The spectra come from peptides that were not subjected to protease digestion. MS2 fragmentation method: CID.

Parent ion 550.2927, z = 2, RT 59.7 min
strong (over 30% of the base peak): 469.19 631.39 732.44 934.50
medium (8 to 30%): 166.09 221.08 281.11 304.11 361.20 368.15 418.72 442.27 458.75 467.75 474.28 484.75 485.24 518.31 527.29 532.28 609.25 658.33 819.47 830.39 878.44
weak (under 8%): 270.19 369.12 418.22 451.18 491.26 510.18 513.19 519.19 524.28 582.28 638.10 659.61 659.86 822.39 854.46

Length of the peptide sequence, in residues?
A total of 9 residues.

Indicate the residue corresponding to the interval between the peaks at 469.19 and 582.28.
A residue mass of 113.08, that of leucine or isoleucine (L/I), matches the observed gap of 113.09.

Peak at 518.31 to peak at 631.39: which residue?
Observed 113.08, residue mass 113.08, matched to leucine or isoleucine (L/I).

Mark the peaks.
166.09 y1, 281.11 y2, 368.15 y3, 469.19 y4, 582.28 y5, 830.39 y7, 270.19 b2, 518.31 b4, 631.39 b5, 732.44 b6, 819.47 b7, 934.50 b8, 467.75 b8(2+), 451.18 y4-H2O, 484.75 y8-H2O(2+), 485.24 y8-NH3(2+), 458.75 b8-H2O(2+), 304.11 internal TSD

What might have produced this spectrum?
IRTFITSDF
ID confidence: confident